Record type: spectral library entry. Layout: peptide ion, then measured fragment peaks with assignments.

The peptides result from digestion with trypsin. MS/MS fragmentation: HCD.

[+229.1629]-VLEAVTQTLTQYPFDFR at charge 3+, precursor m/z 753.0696
119.081 10
120.080 18 [imm F]
136.075 7 [imm Y]
158.091 5 [y1-NH3]
175.118 15 [y1]
183.111 4 [VT-H2O internal]
187.143 7 [TL-CO internal]
195.075 6
201.122 3 [VT internal]
212.102 13 [TQ-H2O internal]
213.086 5
215.138 5 [TL internal]
217.132 5 [PF-CO internal]
230.112 22 [TQ internal]
230.169 18 [cleaved tag]
245.127 3 [PF internal]
254.148 4
301.242 5 [a1]
305.159 6 [y2-NH3]
313.149 12
322.185 77 [y2]
329.236 14 [b1]
360.153 13 [PFD internal]
376.273 11
412.755 9
421.760 9
442.320 13 [b2]
480.768 5
491.279 5
505.316 5
527.306 5
536.312 4
543.366 4 [a3]
571.361 48 [b3]
592.346 6
604.362 9
614.403 7 [a4]
642.397 100 [b4]
649.367 26
664.303 9 [y5-NH3]
681.330 35 [y5]
713.470 9 [a5]
733.402 13
741.465 71 [b5]
748.434 6
824.501 14 [b6-H2O]
827.366 3 [y6-NH3]
842.511 24 [b6]
844.392 22 [y6]
847.444 35
859.537 3
862.477 5
932.533 3
952.559 4 [b7-H2O]
955.425 6 [y7-NH3]
960.527 16
970.568 8 [b7]
972.449 10 [y7]
1053.605 9 [b8-H2O]
1059.594 5
1071.615 5 [b8]
1073.496 24 [y8]
1186.580 7 [y9]
1287.626 6 [y10]
Match confidence: 0.99

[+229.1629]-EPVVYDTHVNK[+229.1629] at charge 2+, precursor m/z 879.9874
110.070 18 [imm H]
158.135 3
169.132 9 [PV-CO internal]
173.148 7
175.155 4
176.158 7
186.152 4
188.158 6
197.127 14 [PV internal]
230.169 100 [cleaved tag]
239.112 4 [TH internal]
296.195 8 [PVV internal]
331.216 50 [a1]
359.210 64 [b1]
376.273 18 [y1]
388.237 4
456.262 13 [b2]
473.289 4 [y2-NH3]
488.300 5
490.315 42 [y2]
516.294 13
527.335 12 [a3]
555.329 21 [b3]
559.336 6
574.281 4 [PVVYD internal]
587.331 12
588.273 3
589.383 24 [y3]
616.267 5
626.402 8 [a4]
630.372 4
654.397 20 [b4]
658.366 8
701.386 7
715.388 4
726.440 17 [y4]
733.398 3
784.393 4
812.387 7
813.390 7
817.458 6 [b5]
827.487 23 [y5]
911.454 4
932.485 20 [b6]
942.512 10 [y6]
1016.530 4
1033.532 9 [b7]
1034.535 10 [b7 13C]
1105.575 10 [y7]
1106.578 13 [y7 13C]
1142.596 3 [a8]
1143.599 5
1170.590 7 [b8]
1171.593 10
1204.643 5 [y8]
1205.647 7 [y8 13C]
1270.663 4
1384.709 4
1400.762 9 [y10]
1401.766 26
1584.827 3
1601.842 6
1602.842 15
1604.854 9
Match confidence: 0.99